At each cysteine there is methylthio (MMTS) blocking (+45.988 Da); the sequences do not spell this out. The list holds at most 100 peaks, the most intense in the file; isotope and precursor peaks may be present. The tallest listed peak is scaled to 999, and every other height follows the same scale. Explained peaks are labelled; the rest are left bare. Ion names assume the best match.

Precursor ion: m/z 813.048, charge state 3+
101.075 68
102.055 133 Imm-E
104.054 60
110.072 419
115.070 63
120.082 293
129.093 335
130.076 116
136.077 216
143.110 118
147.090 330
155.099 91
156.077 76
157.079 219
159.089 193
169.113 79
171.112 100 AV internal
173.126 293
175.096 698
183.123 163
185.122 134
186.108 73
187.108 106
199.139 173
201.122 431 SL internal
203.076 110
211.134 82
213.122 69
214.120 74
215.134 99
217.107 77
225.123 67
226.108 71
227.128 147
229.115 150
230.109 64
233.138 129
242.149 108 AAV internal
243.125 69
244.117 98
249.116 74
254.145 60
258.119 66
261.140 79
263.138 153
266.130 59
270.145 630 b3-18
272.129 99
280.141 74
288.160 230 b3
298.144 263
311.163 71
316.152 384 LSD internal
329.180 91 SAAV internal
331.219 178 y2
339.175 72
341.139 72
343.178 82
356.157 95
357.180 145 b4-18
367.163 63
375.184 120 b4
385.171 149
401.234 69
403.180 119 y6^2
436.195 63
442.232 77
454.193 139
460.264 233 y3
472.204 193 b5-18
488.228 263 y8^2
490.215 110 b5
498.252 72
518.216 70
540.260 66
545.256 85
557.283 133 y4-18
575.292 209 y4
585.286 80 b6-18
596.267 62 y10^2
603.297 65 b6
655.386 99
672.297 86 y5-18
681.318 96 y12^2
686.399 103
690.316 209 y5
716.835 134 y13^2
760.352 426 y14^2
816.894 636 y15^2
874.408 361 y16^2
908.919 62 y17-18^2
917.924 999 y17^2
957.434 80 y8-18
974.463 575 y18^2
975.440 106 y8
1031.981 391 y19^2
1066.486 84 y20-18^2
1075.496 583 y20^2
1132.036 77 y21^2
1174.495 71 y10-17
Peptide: SSLSDLSDISAAVTDAVDDDERR 0.99
Mods: none; Chemical formula: C97H161N29O44; Calculated mass: 2436.1252 Da; Matched intensity: 53%; Cleavages seen: 17 of 22; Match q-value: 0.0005; Protein's organism: Solanum tuberosum; Residues whose order the peaks leave open: A12-V13, T14-D15, A16-V17

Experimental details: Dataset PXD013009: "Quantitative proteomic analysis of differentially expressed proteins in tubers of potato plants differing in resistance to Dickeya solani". The sample under study is from Solanum tuberosum. The sample: material: tuber tissue. The proteins were cleaved with trypsin. Which instrument? Q Exactive.